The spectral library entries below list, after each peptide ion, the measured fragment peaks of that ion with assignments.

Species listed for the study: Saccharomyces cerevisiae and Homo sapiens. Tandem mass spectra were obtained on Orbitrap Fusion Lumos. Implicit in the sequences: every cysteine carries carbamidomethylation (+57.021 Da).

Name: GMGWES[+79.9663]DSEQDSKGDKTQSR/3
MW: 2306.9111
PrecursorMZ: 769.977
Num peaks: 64
159.092 21 imm W
161.074 13 a2
189.069 11 b2
208.072 4
216.113 16 internal GW-CO
226.082 6
244.108 17 internal GW
246.091 8 b3
248.078 7
250.094 14
268.105 4
288.038 6
306.049 17
312.050 13
330.060 28
348.071 16
396.205 4 y7^2
404.176 21 a4
432.170 6 b4
491.258 5 y4
503.768 19 y9^2
561.283 6 y10^2
587.596 11
619.353 9 y5
625.312 7 y11^2
649.951 12
655.626 14
668.630 5
674.632 25
682.611 4
688.282 4 y17^3
688.620 8 y17^3 M+1
689.832 6 y12^2
701.290 4
707.291 24 y18^3
709.641 5
718.645 5
725.640 9
731.315 7
733.348 27 y13^2
737.320 15 precursor-H3PO4^3
737.654 26 precursor-H3PO4^3 M+1
742.296 4
750.971 6 y19^3
758.301 7
790.861 15 y14^2
791.396 12 y7
816.368 6
816.862 12
825.373 35 y15-H3PO4^2
874.362 22 y15^2
880.889 49
889.894 100 y16-H3PO4^2
929.879 11 y16-H2O^2
938.883 10 y16^2
982.934 10 y17-H3PO4^2
1002.442 6
1006.528 10 y9
1011.445 47 y18-H3PO4^2
1031.919 4 y17^2
1051.429 4 y18-H2O^2
1051.909 4
1060.434 13 y18^2
1121.553 4 y10
P(correct): 98%

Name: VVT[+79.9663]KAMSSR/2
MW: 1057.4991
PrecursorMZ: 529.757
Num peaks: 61
110.071 1
112.050 3
120.081 4
129.102 5
130.050 2
136.062 4
147.076 4
152.056 3
157.061 1
171.149 14 a2
175.119 2 y1
178.274 1
199.144 6 b2
209.091 1
212.139 11
240.135 1
262.151 1 y2
282.072 1
282.181 4 b3-H3PO4
283.177 1
300.082 6
311.207 3
340.180 2 y6^2
349.182 4 y3
373.185 1
378.139 1
381.700 41 y7-H3PO4^2
381.727 2
395.696 4
410.276 4 b4-H3PO4
415.844 2
416.260 2
421.188 2
431.233 23 y8-H3PO4^2
435.851 2
436.227 3
445.231 2
463.248 1
471.761 2
472.256 4
480.222 13 y4
480.767 100 precursor-H3PO4^2
481.307 1
489.775 2
490.550 3
490.883 1
508.250 2 b4
551.260 37 y5
579.290 1 b5
660.328 5
671.803 2
672.307 2
679.353 11 y6
700.249 2
762.390 27 y7-H3PO4
775.353 3
785.341 1
790.385 3
813.332 2
861.453 3 y8-H3PO4
889.446 2
P(correct): 99%